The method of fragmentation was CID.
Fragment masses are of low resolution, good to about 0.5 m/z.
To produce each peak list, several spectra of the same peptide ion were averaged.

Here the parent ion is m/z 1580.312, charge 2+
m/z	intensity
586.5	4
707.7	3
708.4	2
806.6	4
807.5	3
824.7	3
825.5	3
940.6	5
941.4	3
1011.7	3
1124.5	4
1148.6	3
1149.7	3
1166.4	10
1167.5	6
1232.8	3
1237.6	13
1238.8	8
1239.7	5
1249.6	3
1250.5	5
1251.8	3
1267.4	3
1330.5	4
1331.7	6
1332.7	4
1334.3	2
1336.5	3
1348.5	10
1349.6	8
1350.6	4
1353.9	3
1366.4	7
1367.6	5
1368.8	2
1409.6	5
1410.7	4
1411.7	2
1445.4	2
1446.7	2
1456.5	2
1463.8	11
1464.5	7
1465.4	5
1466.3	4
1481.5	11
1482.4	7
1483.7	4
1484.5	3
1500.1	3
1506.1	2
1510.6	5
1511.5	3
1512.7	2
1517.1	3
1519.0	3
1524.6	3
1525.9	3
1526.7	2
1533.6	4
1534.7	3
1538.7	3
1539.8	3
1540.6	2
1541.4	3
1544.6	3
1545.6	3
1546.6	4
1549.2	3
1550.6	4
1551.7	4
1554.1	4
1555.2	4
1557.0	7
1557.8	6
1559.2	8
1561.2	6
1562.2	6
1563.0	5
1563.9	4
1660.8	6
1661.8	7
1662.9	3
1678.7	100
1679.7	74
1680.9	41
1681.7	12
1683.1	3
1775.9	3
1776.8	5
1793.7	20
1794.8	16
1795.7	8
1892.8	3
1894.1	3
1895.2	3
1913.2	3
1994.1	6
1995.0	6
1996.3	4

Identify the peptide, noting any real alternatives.
VIQLGTLVDNLTVDPATGDILAGC[+57.0215]HPNPMK
Confidence in the match: high

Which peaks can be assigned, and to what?
b7-17 708.4, y10 1124.5, b11-18 1148.6, b11 1166.4, b11 M+1 1167.5, y11 1237.6, b12-18 1249.6, b12-17 1250.5, b13-18 1348.5, y13 1409.6, y13 M+1 1410.7, b14-18 1463.8, b14 1481.5, b14 M+1 1482.4, y14 1510.6, y14 M+1 1511.5, y16 1678.7, y16 M+1 1679.7, y17 1793.7, y17 M+1 1794.8, y18 1892.8

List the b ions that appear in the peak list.
b11 and b14.

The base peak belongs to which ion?
Assignment for m/z 1678.7: y16, i.e. the last 16 residues (PATGDILAGCHPNPMK), charge 1+.